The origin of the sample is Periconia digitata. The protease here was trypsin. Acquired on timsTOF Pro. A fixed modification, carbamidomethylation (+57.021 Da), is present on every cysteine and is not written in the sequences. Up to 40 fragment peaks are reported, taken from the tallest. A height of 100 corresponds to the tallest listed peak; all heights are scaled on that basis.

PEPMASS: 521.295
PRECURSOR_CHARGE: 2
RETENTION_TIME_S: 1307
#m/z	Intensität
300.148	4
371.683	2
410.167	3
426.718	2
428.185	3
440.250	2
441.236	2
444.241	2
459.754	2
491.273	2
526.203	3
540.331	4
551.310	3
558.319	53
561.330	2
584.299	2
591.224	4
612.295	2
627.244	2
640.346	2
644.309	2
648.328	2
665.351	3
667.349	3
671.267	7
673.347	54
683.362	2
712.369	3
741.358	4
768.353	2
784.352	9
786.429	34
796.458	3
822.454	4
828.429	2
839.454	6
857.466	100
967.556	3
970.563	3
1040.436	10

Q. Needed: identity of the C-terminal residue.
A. Lysine (K).

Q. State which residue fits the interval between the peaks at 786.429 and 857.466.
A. Gap: 71.037 | Match: alanine (A) | Residue mass: 71.037

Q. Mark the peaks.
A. 558.319 (y5), 673.347 (y6), 786.429 (y7), 857.466 (y8), 444.241 (y4-NH3), 839.454 (y8-H2O)

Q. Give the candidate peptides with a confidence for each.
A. AIALDPTNVK
Est. probability: 0.99

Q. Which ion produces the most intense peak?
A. m/z 857.466 = y8; the last 8 residues (ALDPTNVK), charge 1+.

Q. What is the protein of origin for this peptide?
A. Serine/threonine-protein phosphatase (PDIGIT_LOCUS6934, A0A9W4UF62), residues 68 to 77.

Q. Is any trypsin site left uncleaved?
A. None.